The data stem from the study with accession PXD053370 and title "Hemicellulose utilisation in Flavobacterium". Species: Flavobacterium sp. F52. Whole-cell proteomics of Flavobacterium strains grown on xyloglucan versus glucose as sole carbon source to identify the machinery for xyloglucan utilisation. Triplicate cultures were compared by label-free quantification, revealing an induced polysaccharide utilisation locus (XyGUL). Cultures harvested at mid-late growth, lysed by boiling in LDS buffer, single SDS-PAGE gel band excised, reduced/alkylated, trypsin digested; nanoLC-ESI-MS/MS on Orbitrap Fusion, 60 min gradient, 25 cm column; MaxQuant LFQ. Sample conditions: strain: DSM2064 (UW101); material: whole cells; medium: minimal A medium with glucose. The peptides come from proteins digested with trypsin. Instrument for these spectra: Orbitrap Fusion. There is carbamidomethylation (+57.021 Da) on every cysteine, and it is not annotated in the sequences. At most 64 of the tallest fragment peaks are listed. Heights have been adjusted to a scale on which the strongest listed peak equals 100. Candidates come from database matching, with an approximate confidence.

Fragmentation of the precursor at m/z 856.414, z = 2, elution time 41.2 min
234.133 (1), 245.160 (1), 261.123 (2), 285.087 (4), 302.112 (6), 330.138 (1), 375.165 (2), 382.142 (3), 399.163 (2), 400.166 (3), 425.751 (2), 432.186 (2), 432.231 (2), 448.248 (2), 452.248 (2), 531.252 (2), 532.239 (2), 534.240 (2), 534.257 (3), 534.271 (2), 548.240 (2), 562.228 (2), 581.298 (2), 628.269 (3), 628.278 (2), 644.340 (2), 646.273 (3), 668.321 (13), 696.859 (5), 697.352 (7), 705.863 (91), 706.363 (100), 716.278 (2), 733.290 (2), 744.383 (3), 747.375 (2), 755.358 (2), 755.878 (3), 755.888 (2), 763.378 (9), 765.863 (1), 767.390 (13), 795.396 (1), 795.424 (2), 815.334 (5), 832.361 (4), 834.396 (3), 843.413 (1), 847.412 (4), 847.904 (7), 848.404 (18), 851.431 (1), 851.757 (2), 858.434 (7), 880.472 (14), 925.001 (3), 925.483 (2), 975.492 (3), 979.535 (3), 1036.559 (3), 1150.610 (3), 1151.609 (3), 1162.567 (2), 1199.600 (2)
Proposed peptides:
- WDPYNGVIVSEFTGK | 99%
Mods: none; Elemental formula: C80H114N18O24; Calculated mass: 1710.8253 Da; Bonds covered: 11 of 14; Measured neutral mass: 1710.813 Da; Residues whose order the peaks leave open: F12-K15
Identified fragments:
  452.248 y(4)+
  581.298 y(5)+
  668.321 y(6)+
  767.390 y(7)+
  880.472 y(8)+
  979.535 y(9)+
  1036.559 y(10)+
  1150.610 y(11)+
  705.863 y(13)++
  763.378 y(14)++
  302.112 b(2)+
  399.163 b(3)+
  562.228 b(4)+
  733.290 b(6)+
  832.361 b(7)+
  432.231 y(8)-NH3++
  696.859 y(13)-H2O++
  697.352 y(13)-NH3++
  815.334 b(7)-NH3+
  847.412 prec-H2O++
  847.904 prec-NH3++
  261.123 PY internal
  375.165 PYN internal
  432.186 PYNG internal
  531.252 PYNGV internal
  644.340 PYNGVI internal
  706.363 y(13)++ M+1
  1151.609 y(11)+ M+1